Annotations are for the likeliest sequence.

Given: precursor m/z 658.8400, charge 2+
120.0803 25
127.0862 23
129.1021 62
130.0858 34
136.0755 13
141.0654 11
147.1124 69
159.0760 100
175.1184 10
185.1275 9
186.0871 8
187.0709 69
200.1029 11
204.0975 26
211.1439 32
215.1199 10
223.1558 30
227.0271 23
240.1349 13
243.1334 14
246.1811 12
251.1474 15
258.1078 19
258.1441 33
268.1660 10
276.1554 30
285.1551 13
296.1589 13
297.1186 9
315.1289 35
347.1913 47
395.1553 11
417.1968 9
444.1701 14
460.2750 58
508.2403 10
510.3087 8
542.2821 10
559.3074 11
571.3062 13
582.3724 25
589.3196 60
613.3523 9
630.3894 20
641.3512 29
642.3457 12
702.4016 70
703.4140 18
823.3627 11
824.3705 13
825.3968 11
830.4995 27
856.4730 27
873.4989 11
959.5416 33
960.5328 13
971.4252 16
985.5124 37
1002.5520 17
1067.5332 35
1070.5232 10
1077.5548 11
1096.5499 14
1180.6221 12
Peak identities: y1-H2O 129.1021; y1-NH3 130.0858; y1 147.1124; a2 159.0760; internal LA 185.1275; b2 187.0709; internal AQ 200.1029; internal LE 243.1334; internal QE 258.1078; y2-H2O 258.1441; y2 276.1554; b3-H2O 297.1186; b3 315.1289; y3 347.1913; b4 444.1701; y4 460.2750; y5-H2O 571.3062; y5 589.3196; y6 702.4016; y7-NH3 856.4730; y7 873.4989; y8-NH3 985.5124; y8 1002.5520
Candidate sequences:
#1 DAQEK(+43.01)LELAEK, 90%
Elemental formula: C55H93N15O22
Calculated mass: 1315.6620 Da
Neutral mass: 1315.665 Da
Residues the ladder does not order: D1-A2

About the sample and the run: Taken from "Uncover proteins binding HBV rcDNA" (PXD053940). Taxonomy: Homo sapiens. Host proteins taking part in repair of hepatitis B virus relaxed circular DNA into cccDNA were sought with an in vitro repair system. Streptavidin beads carrying biotinylated HBV rcDNA, or beads without rcDNA as control, were incubated with HepG2-NTCP-K7 cell extract, and the bound proteins were identified by mass spectrometry. Experimental condition: strain: HepG2-NTCP-K7; material: cell extract; time: 5 min; extract: streptavidin bead pull-down, urea elution. Digest: trypsin. Instrument: Orbitrap Exploris 480, HCD.